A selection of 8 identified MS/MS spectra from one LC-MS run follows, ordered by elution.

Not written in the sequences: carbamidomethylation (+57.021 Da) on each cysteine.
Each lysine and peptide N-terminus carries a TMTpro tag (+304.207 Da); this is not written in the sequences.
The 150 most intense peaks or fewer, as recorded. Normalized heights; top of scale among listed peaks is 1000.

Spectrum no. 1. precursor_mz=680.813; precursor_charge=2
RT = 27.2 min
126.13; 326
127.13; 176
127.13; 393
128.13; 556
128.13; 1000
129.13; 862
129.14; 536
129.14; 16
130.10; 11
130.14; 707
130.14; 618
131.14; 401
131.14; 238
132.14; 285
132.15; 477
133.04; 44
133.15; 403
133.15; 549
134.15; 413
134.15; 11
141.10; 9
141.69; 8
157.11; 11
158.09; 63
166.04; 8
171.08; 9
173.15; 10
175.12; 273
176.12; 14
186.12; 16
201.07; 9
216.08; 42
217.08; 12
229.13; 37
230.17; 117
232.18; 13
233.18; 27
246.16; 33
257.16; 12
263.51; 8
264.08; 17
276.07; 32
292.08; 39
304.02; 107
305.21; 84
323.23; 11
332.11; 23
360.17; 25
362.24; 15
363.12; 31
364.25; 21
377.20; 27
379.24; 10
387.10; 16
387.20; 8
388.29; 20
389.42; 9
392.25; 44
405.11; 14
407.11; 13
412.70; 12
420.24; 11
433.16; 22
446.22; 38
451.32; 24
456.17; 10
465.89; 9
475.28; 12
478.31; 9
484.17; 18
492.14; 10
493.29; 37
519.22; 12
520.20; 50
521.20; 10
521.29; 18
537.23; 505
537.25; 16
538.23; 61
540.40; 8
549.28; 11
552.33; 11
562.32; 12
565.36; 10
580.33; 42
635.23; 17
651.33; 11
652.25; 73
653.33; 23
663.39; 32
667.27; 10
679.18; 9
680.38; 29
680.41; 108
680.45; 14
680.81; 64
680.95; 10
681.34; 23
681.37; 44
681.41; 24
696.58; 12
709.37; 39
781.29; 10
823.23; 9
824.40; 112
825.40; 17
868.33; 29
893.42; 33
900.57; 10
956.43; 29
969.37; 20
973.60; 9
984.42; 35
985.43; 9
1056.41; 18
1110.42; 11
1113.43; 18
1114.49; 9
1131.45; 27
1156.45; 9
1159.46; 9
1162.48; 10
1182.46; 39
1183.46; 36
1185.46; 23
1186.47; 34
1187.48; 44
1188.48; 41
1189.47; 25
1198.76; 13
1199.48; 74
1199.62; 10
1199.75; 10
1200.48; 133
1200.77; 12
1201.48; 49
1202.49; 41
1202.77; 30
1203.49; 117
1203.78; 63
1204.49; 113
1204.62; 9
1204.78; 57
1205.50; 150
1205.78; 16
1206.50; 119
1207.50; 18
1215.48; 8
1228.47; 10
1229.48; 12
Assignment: STSEDCMAR
Est. probability: 0.99
Calculated monoisotopic mass: 1359.6083 Da
Annotated peaks: 175.12 y1; 246.16 y2; 377.20 y3; 537.23 y4; 652.25 y5; 781.29 y6; 868.33 y7; 969.37 y8; 392.25 b1; 493.29 b2; 580.33 b3; 709.37 b4; 824.40 b5; 984.42 b6; 157.11 y1-H2O; 158.09 y1-NH3; 229.13 y2-NH3; 360.17 y3-NH3; 519.22 y4-H2O; 520.20 y4-NH3; 635.23 y5-NH3; 475.28 b2-H2O; 562.32 b3-H2O; 364.25 a1; 552.33 a3; 681.37 a4; 956.43 a6; 680.81 precursor++; 217.08 internal SE; 264.08 internal CM-CO; 276.07 internal DC; 292.08 internal CM; 332.11 internal SED; 363.12 internal CMA; 387.10 internal EDC-H2O; 405.11 internal EDC; 407.11 internal DCM; 433.16 internal TSED; 492.14 internal SEDC; 133.04 Imm-C(cam); 305.21 cleaved tag; 126.13 tag reporter; 127.13 tag reporter; 127.13 tag reporter; 128.13 tag reporter; 128.13 tag reporter; 129.13 tag reporter; 129.14 tag reporter; 129.14 tag reporter; 130.14 tag reporter; 130.14 tag reporter; 131.14 tag reporter; 131.14 tag reporter; 132.14 tag reporter; 132.15 tag reporter; 133.15 tag reporter; 133.15 tag reporter; 134.15 tag reporter; 134.15 tag reporter; 176.12 y1 M+1; 521.20 y4-NH3 M+1; 538.23 y4 M+1; 825.40 b5 M+1; 985.43 b6 M+1

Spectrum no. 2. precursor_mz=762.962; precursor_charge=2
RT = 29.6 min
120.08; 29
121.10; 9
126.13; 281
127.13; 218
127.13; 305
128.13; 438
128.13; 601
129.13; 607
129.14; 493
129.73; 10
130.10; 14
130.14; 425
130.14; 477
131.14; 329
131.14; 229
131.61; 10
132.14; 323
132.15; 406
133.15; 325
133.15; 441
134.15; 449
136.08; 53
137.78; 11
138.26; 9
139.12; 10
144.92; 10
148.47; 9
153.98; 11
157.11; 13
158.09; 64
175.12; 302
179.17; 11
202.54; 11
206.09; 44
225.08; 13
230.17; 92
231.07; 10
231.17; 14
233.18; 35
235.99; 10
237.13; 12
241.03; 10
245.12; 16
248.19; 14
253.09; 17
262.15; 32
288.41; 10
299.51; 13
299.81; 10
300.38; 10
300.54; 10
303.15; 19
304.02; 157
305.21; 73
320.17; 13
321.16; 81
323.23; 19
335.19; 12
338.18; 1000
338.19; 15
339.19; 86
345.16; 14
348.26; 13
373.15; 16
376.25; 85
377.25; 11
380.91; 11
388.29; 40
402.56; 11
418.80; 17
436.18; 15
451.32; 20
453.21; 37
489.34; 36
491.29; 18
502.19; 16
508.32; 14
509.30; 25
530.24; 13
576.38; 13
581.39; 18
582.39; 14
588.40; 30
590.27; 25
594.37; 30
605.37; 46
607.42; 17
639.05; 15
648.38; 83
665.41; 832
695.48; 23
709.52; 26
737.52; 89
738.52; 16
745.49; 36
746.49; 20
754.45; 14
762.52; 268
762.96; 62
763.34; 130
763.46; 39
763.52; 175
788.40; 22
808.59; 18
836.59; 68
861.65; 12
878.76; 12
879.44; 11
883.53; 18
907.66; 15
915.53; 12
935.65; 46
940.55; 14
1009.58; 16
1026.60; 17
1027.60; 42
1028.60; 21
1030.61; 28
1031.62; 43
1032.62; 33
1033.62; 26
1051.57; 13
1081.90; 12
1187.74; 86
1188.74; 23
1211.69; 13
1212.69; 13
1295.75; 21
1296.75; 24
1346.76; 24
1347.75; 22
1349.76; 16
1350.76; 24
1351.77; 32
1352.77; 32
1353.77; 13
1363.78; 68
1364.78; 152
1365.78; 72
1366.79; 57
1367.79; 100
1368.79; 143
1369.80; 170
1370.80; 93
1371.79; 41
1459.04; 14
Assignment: KVVHDYR
Est. probability: 0.99
Calculated monoisotopic mass: 1523.9069 Da
Annotated peaks: 175.12 y1; 338.18 y2; 453.21 y3; 590.27 y4; 788.40 y6; 737.52 b1; 836.59 b2; 935.65 b3; 1187.74 b5; 594.37 b5++; 157.11 y1-H2O; 158.09 y1-NH3; 320.17 y2-H2O; 321.16 y2-NH3; 436.18 y3-NH3; 709.52 a1; 808.59 a2; 907.66 a3; 754.45 precursor-NH3++; 762.96 precursor++; 136.08 Imm-Y; 305.21 cleaved tag; 126.13 tag reporter; 127.13 tag reporter; 127.13 tag reporter; 128.13 tag reporter; 128.13 tag reporter; 129.13 tag reporter; 129.14 tag reporter; 130.14 tag reporter; 130.14 tag reporter; 131.14 tag reporter; 131.14 tag reporter; 132.14 tag reporter; 132.15 tag reporter; 133.15 tag reporter; 133.15 tag reporter; 134.15 tag reporter; 339.19 y2 M+1; 738.52 b1 M+1; 763.46 precursor++ M+1; 1188.74 b5 M+1

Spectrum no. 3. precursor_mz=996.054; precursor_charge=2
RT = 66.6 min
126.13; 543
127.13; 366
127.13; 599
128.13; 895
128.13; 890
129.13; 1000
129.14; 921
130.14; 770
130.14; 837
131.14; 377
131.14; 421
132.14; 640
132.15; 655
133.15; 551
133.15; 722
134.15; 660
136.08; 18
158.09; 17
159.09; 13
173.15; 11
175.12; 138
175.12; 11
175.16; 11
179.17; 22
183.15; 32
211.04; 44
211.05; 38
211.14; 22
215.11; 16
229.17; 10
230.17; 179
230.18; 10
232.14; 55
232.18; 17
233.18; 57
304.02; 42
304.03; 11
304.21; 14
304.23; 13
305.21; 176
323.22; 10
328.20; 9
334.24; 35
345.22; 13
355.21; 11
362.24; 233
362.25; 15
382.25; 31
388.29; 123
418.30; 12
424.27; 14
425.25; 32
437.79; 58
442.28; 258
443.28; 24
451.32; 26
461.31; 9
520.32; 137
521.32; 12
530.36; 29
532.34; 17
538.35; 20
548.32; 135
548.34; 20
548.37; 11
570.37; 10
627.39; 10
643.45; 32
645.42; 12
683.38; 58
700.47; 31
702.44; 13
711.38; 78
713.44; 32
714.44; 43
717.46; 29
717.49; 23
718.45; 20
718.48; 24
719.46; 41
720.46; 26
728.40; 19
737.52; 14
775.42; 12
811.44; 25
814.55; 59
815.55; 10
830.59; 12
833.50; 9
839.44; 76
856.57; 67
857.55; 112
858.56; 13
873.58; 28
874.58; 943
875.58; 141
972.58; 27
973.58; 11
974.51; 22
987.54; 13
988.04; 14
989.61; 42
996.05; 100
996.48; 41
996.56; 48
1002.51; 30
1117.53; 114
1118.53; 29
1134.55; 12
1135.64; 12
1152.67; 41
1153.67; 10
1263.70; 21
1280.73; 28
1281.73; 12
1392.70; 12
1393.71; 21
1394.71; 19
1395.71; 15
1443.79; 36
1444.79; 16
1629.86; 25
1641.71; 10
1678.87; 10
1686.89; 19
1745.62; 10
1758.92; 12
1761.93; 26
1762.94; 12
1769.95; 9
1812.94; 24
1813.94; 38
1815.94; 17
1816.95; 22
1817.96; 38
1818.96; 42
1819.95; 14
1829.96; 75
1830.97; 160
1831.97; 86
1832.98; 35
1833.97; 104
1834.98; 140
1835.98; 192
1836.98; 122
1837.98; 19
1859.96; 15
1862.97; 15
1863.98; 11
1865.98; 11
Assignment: GWYQYDKPLGR
Est. probability: 0.99
Calculated monoisotopic mass: 1990.0922 Da
Annotated peaks: 175.12 y1; 232.14 y2; 345.22 y3; 442.28 y4; 874.58 y5; 437.79 y5++; 989.61 y6; 1152.67 y7; 1280.73 y8; 1443.79 y9; 1629.86 y10; 362.24 b1; 548.32 b2; 711.38 b3; 839.44 b4; 1002.51 b5; 1117.53 b6; 775.42 b7++; 158.09 y1-NH3; 215.11 y2-NH3; 328.20 y3-NH3; 424.27 y4-H2O; 425.25 y4-NH3; 857.55 y5-NH3; 972.58 y6-NH3; 1135.64 y7-NH3; 1263.70 y8-NH3; 334.24 a1; 520.32 a2; 683.38 a3; 811.44 a4; 974.51 a5; 987.54 precursor-NH3++; 996.05 precursor++; 183.15 internal PL-CO; 211.14 internal PL; 530.36 internal KP; 548.34 internal DK; 643.45 internal KPL; 700.47 internal KPLG; 136.08 Imm-Y; 159.09 Imm-W; 305.21 cleaved tag; 126.13 tag reporter; 127.13 tag reporter; 127.13 tag reporter; 128.13 tag reporter; 128.13 tag reporter; 129.13 tag reporter; 129.14 tag reporter; 130.14 tag reporter; 130.14 tag reporter; 131.14 tag reporter; 131.14 tag reporter; 132.14 tag reporter; 132.15 tag reporter; 133.15 tag reporter; 133.15 tag reporter; 134.15 tag reporter; 443.28 y4 M+1; 521.32 a2 M+1; 858.56 y5-NH3 M+1; 875.58 y5 M+1; 973.58 y6-NH3 M+1; 988.04 precursor-NH3++ M+1; 996.56 precursor++ M+1; 1118.53 b6 M+1; 1153.67 y7 M+1; 1281.73 y8 M+1; 1444.79 y9 M+1

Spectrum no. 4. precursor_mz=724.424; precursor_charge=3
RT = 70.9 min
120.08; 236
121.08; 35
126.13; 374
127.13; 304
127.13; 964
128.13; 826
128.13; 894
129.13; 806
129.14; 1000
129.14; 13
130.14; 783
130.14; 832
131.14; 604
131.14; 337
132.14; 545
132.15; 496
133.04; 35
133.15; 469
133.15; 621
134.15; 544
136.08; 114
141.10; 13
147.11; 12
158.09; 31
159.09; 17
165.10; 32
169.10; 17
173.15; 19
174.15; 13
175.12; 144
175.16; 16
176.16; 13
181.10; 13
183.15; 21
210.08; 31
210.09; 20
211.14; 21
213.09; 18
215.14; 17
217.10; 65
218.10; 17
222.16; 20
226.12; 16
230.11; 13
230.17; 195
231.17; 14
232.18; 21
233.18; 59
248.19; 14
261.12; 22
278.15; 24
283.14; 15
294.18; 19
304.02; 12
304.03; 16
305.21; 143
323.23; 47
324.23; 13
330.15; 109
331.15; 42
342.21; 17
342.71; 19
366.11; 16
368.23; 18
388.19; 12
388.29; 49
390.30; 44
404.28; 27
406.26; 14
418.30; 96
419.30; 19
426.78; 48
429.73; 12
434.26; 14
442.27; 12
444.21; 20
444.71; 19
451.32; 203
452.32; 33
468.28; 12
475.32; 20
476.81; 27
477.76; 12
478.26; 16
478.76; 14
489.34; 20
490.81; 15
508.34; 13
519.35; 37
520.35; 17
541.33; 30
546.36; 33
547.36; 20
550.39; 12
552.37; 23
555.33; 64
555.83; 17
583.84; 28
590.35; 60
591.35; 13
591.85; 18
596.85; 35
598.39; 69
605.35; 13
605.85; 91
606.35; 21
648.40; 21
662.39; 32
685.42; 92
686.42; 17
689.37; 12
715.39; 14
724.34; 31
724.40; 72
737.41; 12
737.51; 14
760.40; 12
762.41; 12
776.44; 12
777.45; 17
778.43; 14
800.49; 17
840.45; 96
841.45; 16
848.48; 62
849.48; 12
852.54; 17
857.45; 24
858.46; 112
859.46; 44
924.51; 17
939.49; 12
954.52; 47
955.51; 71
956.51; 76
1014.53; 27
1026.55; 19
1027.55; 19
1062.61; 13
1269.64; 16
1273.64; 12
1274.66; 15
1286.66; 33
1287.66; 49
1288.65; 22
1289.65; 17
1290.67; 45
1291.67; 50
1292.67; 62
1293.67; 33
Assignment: KDGAETLYSFK
Est. probability: 0.99
Calculated monoisotopic mass: 2170.2456 Da
Annotated peaks: 451.32 y1; 598.39 y2; 685.42 y3; 848.48 y4; 737.51 b1; 852.54 b2; 426.78 b2++; 490.81 b4++; 555.33 b5++; 605.85 b6++; 662.39 b7++; 596.85 b6-H2O++; 778.43 b9-H2O++; 120.08 Imm-F; 136.08 Imm-Y; 305.21 cleaved tag; 126.13 tag reporter; 127.13 tag reporter; 127.13 tag reporter; 128.13 tag reporter; 128.13 tag reporter; 129.13 tag reporter; 129.14 tag reporter; 129.14 tag reporter; 130.14 tag reporter; 130.14 tag reporter; 131.14 tag reporter; 131.14 tag reporter; 132.14 tag reporter; 132.15 tag reporter; 133.15 tag reporter; 133.15 tag reporter; 134.15 tag reporter; 121.08 Imm-F M+1; 452.32 y1 M+1; 555.83 b5++ M+1; 606.35 b6++ M+1; 686.42 y3 M+1; 849.48 y4 M+1

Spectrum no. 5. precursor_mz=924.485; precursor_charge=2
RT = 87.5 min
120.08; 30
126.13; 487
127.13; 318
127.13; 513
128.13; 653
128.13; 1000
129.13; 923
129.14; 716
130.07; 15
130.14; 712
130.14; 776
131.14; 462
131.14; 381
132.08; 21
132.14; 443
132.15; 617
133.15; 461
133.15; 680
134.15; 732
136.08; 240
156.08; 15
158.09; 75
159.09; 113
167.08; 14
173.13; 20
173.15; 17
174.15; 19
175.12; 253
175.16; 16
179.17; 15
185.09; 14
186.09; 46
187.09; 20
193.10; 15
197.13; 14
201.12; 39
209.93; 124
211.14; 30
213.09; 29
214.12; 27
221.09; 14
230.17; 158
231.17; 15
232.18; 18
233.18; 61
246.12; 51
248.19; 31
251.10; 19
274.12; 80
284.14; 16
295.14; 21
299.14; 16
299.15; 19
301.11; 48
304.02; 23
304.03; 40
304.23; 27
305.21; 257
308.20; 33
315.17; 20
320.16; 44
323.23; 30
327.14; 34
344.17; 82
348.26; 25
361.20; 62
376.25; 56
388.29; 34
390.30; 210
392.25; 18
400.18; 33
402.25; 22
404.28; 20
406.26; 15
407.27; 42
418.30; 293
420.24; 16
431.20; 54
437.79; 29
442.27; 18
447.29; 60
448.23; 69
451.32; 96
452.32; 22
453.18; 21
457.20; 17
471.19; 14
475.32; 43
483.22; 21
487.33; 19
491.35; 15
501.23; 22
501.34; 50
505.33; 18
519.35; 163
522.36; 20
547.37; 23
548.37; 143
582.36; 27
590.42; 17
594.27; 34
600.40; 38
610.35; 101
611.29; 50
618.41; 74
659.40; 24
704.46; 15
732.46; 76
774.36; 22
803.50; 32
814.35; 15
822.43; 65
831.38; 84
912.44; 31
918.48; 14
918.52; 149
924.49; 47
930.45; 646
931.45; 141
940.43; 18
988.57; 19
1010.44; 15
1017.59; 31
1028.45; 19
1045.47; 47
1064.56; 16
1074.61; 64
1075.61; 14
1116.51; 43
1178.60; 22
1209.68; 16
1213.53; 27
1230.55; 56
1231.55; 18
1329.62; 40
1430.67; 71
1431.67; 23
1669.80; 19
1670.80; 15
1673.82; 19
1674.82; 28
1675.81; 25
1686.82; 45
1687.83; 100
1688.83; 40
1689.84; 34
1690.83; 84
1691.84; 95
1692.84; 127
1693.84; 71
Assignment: LTVNADVGYYSWR
Est. probability: 0.99
Calculated monoisotopic mass: 1846.9538 Da
Annotated peaks: 175.12 y1; 361.20 y2; 448.23 y3; 611.29 y4; 774.36 y5; 831.38 y6; 930.45 y7; 1045.47 y8; 1116.51 y9; 1230.55 y10; 1329.62 y11; 1430.67 y12; 418.30 b1; 519.35 b2; 618.41 b3; 732.46 b4; 803.50 b5; 918.52 b6; 1017.59 b7; 1074.61 b8; 158.09 y1-NH3; 344.17 y2-NH3; 431.20 y3-NH3; 594.27 y4-NH3; 814.35 y6-NH3; 912.44 y7-H2O; 1028.45 y8-NH3; 1213.53 y10-NH3; 501.34 b2-H2O; 600.40 b3-H2O; 390.30 a1; 491.35 a2; 590.42 a3; 704.46 a4; 924.49 precursor++; 173.13 internal TV-CO; 186.09 internal NA; 193.10 internal GY-CO; 201.12 internal TV; 214.12 internal VN; 221.09 internal GY; 246.12 internal SW-CO; 251.10 internal YS; 274.12 internal SW; 301.11 internal NAD; 315.17 internal TVN; 320.16 internal VGY; 400.18 internal VNAD; 471.19 internal GYYS; 483.22 internal VGYY; 136.08 Imm-Y; 159.09 Imm-W; 305.21 cleaved tag; 126.13 tag reporter; 127.13 tag reporter; 127.13 tag reporter; 128.13 tag reporter; 128.13 tag reporter; 129.13 tag reporter; 129.14 tag reporter; 130.14 tag reporter; 130.14 tag reporter; 131.14 tag reporter; 131.14 tag reporter; 132.14 tag reporter; 132.15 tag reporter; 133.15 tag reporter; 133.15 tag reporter; 134.15 tag reporter; 931.45 y7 M+1; 1075.61 b8 M+1; 1231.55 y10 M+1; 1431.67 y12 M+1

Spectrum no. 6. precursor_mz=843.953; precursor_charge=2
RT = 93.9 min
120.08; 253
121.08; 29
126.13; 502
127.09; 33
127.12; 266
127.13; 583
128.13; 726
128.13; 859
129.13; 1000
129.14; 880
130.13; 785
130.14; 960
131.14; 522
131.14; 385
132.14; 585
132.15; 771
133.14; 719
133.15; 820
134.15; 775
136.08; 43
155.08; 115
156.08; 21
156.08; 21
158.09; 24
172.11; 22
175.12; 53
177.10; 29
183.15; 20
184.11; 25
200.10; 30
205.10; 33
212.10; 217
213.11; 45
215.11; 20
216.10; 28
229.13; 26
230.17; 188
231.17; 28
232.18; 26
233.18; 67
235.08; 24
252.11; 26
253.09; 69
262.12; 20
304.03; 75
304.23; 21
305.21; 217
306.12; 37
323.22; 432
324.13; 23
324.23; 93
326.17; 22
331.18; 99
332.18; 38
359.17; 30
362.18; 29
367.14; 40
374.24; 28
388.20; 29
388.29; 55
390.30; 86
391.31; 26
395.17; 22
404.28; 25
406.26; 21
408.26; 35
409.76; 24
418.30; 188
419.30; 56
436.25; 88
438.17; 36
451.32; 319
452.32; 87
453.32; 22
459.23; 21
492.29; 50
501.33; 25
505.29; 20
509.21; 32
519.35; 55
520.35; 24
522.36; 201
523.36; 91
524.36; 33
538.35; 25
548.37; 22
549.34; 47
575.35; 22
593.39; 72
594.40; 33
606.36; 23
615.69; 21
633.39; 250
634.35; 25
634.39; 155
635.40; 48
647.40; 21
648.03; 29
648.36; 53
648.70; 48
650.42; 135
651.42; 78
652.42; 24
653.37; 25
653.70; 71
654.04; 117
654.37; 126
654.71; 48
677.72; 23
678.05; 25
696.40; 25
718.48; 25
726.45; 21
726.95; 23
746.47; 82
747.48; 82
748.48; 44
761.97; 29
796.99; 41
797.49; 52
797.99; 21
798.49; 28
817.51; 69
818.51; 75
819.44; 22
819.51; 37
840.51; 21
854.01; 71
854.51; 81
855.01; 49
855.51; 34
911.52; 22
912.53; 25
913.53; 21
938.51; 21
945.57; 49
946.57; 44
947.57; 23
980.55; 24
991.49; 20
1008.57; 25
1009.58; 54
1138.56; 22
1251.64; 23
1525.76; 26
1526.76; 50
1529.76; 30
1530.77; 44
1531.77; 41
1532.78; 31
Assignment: MLFNQQELFGR
Est. probability: 0.90
Calculated monoisotopic mass: 1685.8884 Da
Annotated peaks: 175.12 y1; 492.29 y4; 991.49 y8; 1138.56 y9; 1251.64 y10; 436.25 b1; 549.34 b2; 696.40 b3; 938.51 b5; 158.09 y1-NH3; 215.11 y2-NH3; 362.18 y3-NH3; 408.26 a1; 120.08 Imm-F; 305.21 cleaved tag; 126.13 tag reporter; 127.12 tag reporter; 127.13 tag reporter; 128.13 tag reporter; 128.13 tag reporter; 129.13 tag reporter; 129.14 tag reporter; 130.13 tag reporter; 130.14 tag reporter; 131.14 tag reporter; 131.14 tag reporter; 132.14 tag reporter; 132.15 tag reporter; 133.14 tag reporter; 133.15 tag reporter; 134.15 tag reporter; 121.08 Imm-F M+1

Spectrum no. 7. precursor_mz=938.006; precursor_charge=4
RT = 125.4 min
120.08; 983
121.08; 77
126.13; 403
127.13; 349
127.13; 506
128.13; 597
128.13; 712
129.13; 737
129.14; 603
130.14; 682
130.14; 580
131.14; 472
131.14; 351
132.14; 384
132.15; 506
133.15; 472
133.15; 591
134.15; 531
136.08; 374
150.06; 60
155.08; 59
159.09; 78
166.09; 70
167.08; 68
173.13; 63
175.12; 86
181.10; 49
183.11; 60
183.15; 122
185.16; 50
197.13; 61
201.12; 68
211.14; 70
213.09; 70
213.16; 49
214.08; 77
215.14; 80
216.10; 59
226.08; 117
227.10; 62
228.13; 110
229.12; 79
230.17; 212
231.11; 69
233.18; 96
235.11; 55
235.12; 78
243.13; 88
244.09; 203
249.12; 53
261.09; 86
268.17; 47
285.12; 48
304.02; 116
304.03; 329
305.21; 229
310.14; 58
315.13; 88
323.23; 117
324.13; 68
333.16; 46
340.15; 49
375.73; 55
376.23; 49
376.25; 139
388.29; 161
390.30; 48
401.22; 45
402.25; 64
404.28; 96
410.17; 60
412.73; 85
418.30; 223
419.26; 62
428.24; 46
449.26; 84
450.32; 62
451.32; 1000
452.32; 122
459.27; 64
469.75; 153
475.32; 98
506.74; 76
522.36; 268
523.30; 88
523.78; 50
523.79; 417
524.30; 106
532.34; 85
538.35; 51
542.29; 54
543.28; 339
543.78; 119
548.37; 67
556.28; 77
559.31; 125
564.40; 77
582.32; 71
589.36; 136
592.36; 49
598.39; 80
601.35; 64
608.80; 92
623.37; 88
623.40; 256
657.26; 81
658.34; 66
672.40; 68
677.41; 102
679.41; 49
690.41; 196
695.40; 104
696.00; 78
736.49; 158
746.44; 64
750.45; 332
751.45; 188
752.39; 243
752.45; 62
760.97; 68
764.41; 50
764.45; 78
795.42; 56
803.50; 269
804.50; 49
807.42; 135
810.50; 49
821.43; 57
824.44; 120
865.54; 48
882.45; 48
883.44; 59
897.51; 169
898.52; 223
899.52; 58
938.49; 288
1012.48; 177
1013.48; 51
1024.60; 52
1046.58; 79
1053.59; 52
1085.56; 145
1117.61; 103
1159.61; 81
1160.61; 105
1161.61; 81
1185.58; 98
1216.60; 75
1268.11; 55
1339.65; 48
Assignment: YNLENFMVINAVAFDHADPSIFTVLTAK
Est. probability: 0.90
Calculated monoisotopic mass: 3747.9832 Da
Annotated peaks: 451.32 y1; 522.36 y2; 623.40 y3; 736.49 y4; 582.32 b2; 695.40 b3; 824.44 b4; 1085.56 b6; 1216.60 b7; 807.42 b4-NH3; 1268.11 b20-H2O++; 324.13 internal DHA; 120.08 Imm-F; 136.08 Imm-Y; 305.21 cleaved tag; 126.13 tag reporter; 127.13 tag reporter; 127.13 tag reporter; 128.13 tag reporter; 128.13 tag reporter; 129.13 tag reporter; 129.14 tag reporter; 130.14 tag reporter; 130.14 tag reporter; 131.14 tag reporter; 131.14 tag reporter; 132.14 tag reporter; 132.15 tag reporter; 133.15 tag reporter; 133.15 tag reporter; 134.15 tag reporter; 121.08 Imm-F M+1; 452.32 y1 M+1

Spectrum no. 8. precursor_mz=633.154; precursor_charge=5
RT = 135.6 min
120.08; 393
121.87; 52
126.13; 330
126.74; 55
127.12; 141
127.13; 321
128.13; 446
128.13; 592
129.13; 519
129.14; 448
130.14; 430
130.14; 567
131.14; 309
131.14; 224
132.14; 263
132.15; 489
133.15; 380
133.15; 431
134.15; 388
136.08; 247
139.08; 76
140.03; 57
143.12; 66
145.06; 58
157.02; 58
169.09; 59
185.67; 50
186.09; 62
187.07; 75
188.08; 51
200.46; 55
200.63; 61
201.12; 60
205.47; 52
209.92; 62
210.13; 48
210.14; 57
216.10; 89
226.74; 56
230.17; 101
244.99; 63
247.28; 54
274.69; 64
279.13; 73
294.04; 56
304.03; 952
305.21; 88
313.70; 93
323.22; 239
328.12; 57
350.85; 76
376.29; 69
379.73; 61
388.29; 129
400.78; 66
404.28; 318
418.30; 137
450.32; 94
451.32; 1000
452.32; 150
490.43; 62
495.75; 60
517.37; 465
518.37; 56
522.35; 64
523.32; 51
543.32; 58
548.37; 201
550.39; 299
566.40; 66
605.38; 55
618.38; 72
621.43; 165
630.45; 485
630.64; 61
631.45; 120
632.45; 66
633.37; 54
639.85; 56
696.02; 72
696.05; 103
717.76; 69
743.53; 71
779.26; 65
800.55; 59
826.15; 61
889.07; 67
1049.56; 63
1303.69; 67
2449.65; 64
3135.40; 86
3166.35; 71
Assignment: VLILGSGGLSIGQAGEFDYSGSQAVK
Est. probability: 0.90
Calculated monoisotopic mass: 3160.7265 Da
Annotated peaks: 451.32 y1; 550.39 y2; 621.43 y3; 404.28 b1; 517.37 b2; 630.45 b3; 743.53 b4; 800.55 b5; 376.29 a1; 145.06 internal GS; 186.09 internal GQ; 187.07 internal GE; 201.12 internal LS; 216.10 internal SQ; 120.08 Imm-F; 136.08 Imm-Y; 305.21 cleaved tag; 126.13 tag reporter; 127.12 tag reporter; 127.13 tag reporter; 128.13 tag reporter; 128.13 tag reporter; 129.13 tag reporter; 129.14 tag reporter; 130.14 tag reporter; 130.14 tag reporter; 131.14 tag reporter; 131.14 tag reporter; 132.14 tag reporter; 132.15 tag reporter; 133.15 tag reporter; 133.15 tag reporter; 134.15 tag reporter; 452.32 y1 M+1; 518.37 b2 M+1; 631.45 b3 M+1; 632.45 b3 M+2

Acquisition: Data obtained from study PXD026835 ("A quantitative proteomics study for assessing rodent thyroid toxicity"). Sample source (organism): Rattus norvegicus. Recorded for this sample: strain: Wistar (RjHan:WI), male; material: liver; fraction: 1. The sample was digested using trypsin. Tandem mass spectra were obtained on Q Exactive HF by means of HCD fragmentation.